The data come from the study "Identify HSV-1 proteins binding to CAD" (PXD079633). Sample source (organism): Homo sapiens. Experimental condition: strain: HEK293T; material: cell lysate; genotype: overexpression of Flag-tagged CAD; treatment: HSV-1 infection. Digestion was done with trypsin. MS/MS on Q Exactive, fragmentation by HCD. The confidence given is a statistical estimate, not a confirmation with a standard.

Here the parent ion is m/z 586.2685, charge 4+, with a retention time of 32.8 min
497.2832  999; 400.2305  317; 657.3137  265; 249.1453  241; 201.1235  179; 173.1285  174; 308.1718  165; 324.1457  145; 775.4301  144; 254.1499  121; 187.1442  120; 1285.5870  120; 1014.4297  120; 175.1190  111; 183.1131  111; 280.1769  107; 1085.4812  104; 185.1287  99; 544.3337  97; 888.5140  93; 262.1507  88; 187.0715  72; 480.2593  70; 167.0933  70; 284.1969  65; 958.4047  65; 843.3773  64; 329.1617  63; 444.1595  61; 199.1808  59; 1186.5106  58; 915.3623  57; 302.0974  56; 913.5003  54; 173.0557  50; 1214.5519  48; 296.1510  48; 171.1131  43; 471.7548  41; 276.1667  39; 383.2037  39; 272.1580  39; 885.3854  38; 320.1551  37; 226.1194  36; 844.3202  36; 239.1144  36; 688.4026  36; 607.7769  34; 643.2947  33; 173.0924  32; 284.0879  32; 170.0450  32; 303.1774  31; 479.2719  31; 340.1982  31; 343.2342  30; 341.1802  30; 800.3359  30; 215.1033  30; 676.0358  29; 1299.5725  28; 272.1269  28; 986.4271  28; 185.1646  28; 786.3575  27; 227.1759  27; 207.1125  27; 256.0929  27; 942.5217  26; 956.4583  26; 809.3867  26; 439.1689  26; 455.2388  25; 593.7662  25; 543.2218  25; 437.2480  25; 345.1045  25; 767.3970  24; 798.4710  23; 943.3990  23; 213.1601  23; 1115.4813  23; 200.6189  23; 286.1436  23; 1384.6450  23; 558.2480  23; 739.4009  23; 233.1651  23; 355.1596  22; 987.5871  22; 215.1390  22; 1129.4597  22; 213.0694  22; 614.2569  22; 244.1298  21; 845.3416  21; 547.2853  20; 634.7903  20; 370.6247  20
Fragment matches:
171.1131: int AV
173.0557: int DG
173.0924: int TA
173.1285: a2
175.1190: y1
183.1131: b2-H2O
187.0715: int GE
200.6189: y3 2+
201.1235: b2
215.1033: int VD
226.1194: int PQ
249.1453: y4 2+
254.1499: b3-H2O
272.1580: b3
284.0879: int DGE-H2O
296.1510: int WH-CO
302.0974: int DGE
303.1774: y2
324.1457: int WH
329.1617: y5 2+
383.2037: y3-NH3
400.2305: y3
479.2719: y4-H2O
480.2593: y4-NH3
497.2832: y4
543.2218: int HFEE
607.7769: b10 2+
643.2947: b11 2+
657.3137: y5
786.3575: y6
809.3867: b7
843.3773: y7
956.4583: b8
958.4047: y8
986.4271: y16 2+
1214.5519: b10
1285.5870: b11
1384.6450: b12
Candidate: VTAVDWHFEEAVDGEC[Carbamidomethyl]PPQR 0.99
PTMs: carbamidomethylation on C16
Elemental formula: C102H148N28O34S
Monoisotopic mass: 2341.0433 Da
Precursor error: +0.7 ppm
Bond coverage: 15 of 19
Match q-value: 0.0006
Protein match: Multifunctional protein CAD (CAD, P27708)
Protein positions: 1359-1378
Protein's organism: Homo sapiens
Stretches of unproven order: V1-T2, D5-H7